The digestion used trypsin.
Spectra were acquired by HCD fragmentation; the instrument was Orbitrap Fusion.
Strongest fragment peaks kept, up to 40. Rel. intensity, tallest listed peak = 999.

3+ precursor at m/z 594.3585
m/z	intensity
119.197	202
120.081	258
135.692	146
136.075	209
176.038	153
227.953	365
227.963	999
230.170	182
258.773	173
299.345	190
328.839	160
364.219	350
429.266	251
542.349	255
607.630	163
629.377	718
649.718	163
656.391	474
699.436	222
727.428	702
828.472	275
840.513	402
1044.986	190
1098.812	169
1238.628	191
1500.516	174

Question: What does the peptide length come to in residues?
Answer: Length: 14 residues.

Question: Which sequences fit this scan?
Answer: (tmt)-AQLNALLAQPIFPR
Assignment confidence: almost certain

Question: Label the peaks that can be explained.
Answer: y5 (629.377), b5 (727.428), b4 (656.391), b6 (840.513), y7 (828.472), imm(F) (120.081), b3 (542.349), b2 (429.266), a5 (699.436), intact tag (230.170)

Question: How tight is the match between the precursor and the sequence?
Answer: With a calculated m/z of 594.3594, the error comes to -1.4 ppm.

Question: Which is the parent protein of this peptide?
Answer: ATP-dependent RNA helicase (cg9143, Q6NQY9), residues 753 to 766.

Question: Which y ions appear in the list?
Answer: y5 and y7.

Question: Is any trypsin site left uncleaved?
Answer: It has none.